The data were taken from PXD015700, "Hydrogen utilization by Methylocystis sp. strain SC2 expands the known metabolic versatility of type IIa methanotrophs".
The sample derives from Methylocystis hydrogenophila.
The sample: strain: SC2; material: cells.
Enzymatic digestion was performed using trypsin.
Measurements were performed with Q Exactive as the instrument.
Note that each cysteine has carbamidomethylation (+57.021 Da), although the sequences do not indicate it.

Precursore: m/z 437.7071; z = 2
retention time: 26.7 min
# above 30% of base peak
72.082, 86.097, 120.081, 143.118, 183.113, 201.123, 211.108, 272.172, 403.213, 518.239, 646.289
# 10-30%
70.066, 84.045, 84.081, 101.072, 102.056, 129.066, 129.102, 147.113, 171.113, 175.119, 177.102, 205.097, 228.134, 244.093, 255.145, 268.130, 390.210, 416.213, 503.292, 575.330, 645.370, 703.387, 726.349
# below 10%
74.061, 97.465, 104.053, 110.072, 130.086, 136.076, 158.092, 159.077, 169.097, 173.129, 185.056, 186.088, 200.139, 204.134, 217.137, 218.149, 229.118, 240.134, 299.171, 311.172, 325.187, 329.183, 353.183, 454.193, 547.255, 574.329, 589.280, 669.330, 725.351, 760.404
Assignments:
- y1+, 175.119
- y2+, 272.172
- y3+, 403.213
- y4+, 518.239
- y5+, 589.280
- b2+, 229.118
- y1-NH3+, 158.092
- y2-NH3+, 255.145
- b2-H2O+, 211.108
- b3-H2O+, 268.130
- b5-H2O+, 454.193
- a1+, 102.056
- a2+, 201.123
- internal-GA-CO, 101.072
- internal-GA, 129.066
- internal-GAD, 244.093
- imm. P, 70.066
- imm. V, 72.082
- imm. E-H2O, 84.045
- imm. M, 104.053
Peptide call: EVGADMPR (very strong, 99%)
Mods: none | Formula: C35H59N11O13S | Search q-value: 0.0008 | Protein match: DsbA family protein (F7D13_02950, A0ABX6EI06) | Protein positions: 192-199 | Measured neutral mass: 873.400 Da | Order not fixed by the main ion series: E1-V2
Probably co-isolated: LNAAIGASR/2 at m/z 436.75, with b2+ 228.134, b3+ 299.171, y4+ 390.210, y5+ 503.292, y6+ 574.329, y7+ 645.370